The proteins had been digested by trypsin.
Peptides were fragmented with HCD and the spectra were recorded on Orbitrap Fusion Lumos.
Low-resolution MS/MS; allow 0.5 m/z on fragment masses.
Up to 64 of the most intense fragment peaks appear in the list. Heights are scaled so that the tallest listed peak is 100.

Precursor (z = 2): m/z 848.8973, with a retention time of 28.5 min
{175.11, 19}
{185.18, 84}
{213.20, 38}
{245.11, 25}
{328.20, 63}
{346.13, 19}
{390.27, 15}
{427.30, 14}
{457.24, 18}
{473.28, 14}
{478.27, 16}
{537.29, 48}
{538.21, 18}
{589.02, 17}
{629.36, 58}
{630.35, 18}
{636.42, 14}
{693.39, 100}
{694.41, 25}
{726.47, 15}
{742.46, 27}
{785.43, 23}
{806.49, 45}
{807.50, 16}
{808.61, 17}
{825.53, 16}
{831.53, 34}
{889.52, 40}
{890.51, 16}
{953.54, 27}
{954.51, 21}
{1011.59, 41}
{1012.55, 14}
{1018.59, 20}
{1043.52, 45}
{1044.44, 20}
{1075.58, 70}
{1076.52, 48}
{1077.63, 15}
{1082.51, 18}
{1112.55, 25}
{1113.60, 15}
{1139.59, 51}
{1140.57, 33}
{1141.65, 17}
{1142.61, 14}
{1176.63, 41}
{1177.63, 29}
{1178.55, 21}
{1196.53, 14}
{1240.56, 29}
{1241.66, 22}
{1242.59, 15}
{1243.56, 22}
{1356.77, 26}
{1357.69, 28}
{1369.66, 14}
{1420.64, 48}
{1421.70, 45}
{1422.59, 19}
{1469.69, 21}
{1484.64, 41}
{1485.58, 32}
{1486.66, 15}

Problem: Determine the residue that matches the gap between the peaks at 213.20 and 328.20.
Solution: The difference is 115.00, which corresponds to aspartate (D), residue mass 115.03.

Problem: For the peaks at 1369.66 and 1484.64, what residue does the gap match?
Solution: Between the peaks lies a gap of 114.98, matching aspartate (D), for which the residue mass is 115.03.

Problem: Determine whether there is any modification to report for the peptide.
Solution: Yes. Reportable: oxidation on M8 and oxidation on M12.

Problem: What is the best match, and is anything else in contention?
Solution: VIDETGEM(ox)LGVM(ox)NTR (high, 99%)

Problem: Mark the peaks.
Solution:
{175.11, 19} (y1)
{185.18, 84} (a2)
{213.20, 38} (b2)
{245.11, 25} (unknown)
{328.20, 63} (b3)
{346.13, 19} (unknown)
{390.27, 15} (y3)
{427.30, 14} (unknown)
{457.24, 18} (b4)
{473.28, 14} (unknown)
{478.27, 16} (unknown)
{537.29, 48} (y4)
{538.21, 18} (y4 iso1)
{589.02, 17} (unknown)
{629.36, 58} (unknown)
{630.35, 18} (unknown)
{636.42, 14} (y5)
{693.39, 100} (y6)
{694.41, 25} (y6 iso1)
{726.47, 15} (b7-H2O)
{742.46, 27} (unknown)
{785.43, 23} (unknown)
{806.49, 45} (y7)
{807.50, 16} (y7 iso1)
{808.61, 17} (unknown)
{825.53, 16} (unknown)
{831.53, 34} (unknown)
{889.52, 40} (unknown)
{890.51, 16} (unknown)
{953.54, 27} (y8)
{954.51, 21} (y8 iso1)
{1011.59, 41} (unknown)
{1012.55, 14} (unknown)
{1018.59, 20} (unknown)
{1043.52, 45} (b10-H2O)
{1044.44, 20} (b10-H2O iso1)
{1075.58, 70} (unknown)
{1076.52, 48} (unknown)
{1077.63, 15} (unknown)
{1082.51, 18} (y9)
{1112.55, 25} (unknown)
{1113.60, 15} (unknown)
{1139.59, 51} (y10)
{1140.57, 33} (y10 iso1)
{1141.65, 17} (unknown)
{1142.61, 14} (unknown)
{1176.63, 41} (unknown)
{1177.63, 29} (unknown)
{1178.55, 21} (unknown)
{1196.53, 14} (unknown)
{1240.56, 29} (y11)
{1241.66, 22} (y11 iso1)
{1242.59, 15} (unknown)
{1243.56, 22} (unknown)
{1356.77, 26} (unknown)
{1357.69, 28} (unknown)
{1369.66, 14} (y12)
{1420.64, 48} (unknown)
{1421.70, 45} (unknown)
{1422.59, 19} (unknown)
{1469.69, 21} (unknown)
{1484.64, 41} (y13)
{1485.58, 32} (y13 iso1)
{1486.66, 15} (unknown)

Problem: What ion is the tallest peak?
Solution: That's y6 at m/z 693.39, in other words the last 6 residues (GVMNTR), charge 1+.

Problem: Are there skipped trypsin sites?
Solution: It has none.